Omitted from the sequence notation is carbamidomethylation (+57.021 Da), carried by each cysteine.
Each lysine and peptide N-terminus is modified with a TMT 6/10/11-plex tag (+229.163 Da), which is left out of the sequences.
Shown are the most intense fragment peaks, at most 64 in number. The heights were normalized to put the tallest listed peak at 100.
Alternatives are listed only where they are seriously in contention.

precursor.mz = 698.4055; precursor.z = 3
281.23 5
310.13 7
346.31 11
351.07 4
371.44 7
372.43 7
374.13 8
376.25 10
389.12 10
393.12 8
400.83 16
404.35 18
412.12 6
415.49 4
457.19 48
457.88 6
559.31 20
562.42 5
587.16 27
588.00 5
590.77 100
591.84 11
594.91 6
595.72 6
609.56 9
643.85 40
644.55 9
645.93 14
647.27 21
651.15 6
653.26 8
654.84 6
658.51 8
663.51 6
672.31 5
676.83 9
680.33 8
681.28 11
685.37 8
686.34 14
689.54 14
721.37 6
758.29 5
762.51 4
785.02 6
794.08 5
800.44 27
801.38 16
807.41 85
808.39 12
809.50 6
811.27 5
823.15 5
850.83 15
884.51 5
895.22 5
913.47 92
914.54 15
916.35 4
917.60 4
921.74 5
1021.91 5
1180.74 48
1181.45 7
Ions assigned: y3 +AFR = 393.12, y5 +FL = 653.26, y7 +PG = 807.41, y7^2 = 404.35, y10 +PYI = 1180.74, y10^2 = 590.77, y11^2 +L = 647.27, b3 +DTI = 559.31, b4 +L = 672.31, b5 +Q = 800.44, b5^2 = 400.83, b6 +L = 913.47, b6^2 = 457.19, b8^2 +PY = 587.16, b9^2 +I = 643.85, b13^2 = 850.83, y3-NH3 = 376.25, b5 M+1 = 801.38, y7 M+1 = 808.39, b6 M+1 = 914.54
Proposed peptide: DTILQLPYIPGFLAFR - 0.90
Modified residues: only the fixed ones
Backbone bonds with an ion: 8 of 15
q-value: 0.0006
Observed mass: 2092.195 Da

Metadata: Source organism: Paratrimastix pyriformis. The study maps the subcellular proteome of the free-living anaerobic flagellate Paratrimastix pyriformis, which has reduced mitochondria, using LOPIT. Differential centrifugation fractions were TMT-labelled, pooled into one multiplex and split into high-pH reversed-phase fractions, to assign proteins to organelles including those of one-carbon folate metabolism. Recorded for this sample: material: cells; tmt channels: differential centrifugation subcellular fractions (LOPIT). Proteolytic enzyme: trypsin. Instrument: Orbitrap Fusion, CID. Low-resolution MS/MS; allow 0.5 m/z on fragment masses.